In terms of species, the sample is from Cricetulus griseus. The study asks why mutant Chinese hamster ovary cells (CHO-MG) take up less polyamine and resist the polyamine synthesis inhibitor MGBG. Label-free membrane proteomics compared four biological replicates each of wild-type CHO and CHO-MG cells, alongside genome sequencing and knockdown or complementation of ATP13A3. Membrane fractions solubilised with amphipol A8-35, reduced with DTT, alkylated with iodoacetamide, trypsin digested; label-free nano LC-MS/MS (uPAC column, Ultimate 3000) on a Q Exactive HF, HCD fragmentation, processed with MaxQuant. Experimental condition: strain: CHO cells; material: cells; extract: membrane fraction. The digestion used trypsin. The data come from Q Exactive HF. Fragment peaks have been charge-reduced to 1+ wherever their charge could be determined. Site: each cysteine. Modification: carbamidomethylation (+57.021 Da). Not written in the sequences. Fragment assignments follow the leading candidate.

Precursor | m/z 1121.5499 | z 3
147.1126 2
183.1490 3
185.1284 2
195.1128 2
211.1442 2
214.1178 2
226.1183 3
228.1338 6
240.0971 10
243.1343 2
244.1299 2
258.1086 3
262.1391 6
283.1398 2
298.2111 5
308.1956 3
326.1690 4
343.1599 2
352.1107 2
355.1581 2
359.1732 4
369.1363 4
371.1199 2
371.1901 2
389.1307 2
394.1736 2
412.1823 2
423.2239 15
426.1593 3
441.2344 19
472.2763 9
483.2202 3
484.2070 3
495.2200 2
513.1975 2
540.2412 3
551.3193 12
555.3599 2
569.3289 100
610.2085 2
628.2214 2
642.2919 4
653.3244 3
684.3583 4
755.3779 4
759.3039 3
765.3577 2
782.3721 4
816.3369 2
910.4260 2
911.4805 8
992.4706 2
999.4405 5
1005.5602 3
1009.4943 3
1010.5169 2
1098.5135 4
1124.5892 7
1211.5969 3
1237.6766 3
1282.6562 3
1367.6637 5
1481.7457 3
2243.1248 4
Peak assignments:
147.1126	y1
262.1391	y2
472.2763	y4
569.3289	y5
684.3583	y6
911.4805	y8
1124.5892	y10
1237.6766	y11
258.1086	b2
816.3369	b8
244.1299	y2-H2O
551.3193	y5-H2O
240.0971	b2-H2O
369.1363	b3-H2O
426.1593	b4-H2O
513.1975	b5-H2O
628.2214	b6-H2O
183.1490	internal-PL-CO
195.1128	internal-PP
211.1442	internal-PL
214.1178	internal-NV
226.1183	internal-PQ
228.1338	internal-QV
243.1343	internal-LE
283.1398	internal-GPQ
308.1956	internal-PPL
326.1690	internal-LDP
343.1599	internal-NLD
355.1581	internal-PQE
359.1732	internal-LNM
371.1901	internal-EQL
389.1307	internal-EGSD
412.1823	internal-GPQE
423.2239	internal-LDPP
483.2202	internal-PQEQ
Shortlist:
1. EQEGSDLGPQEQLEQVLNMLNVNLDPPLDK, fairly confident, 90%
Elemental formula: C143H232N38O53S
Error: -2.0 ppm
Bonds covered: 10 of 29
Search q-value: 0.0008
Protein: Sacsin (Sacs, A0A8C2N2I9)
Stretches of unproven order: E1-Q2, E3-G8, P9-M19, N21-V22, N23-L24, P27-L28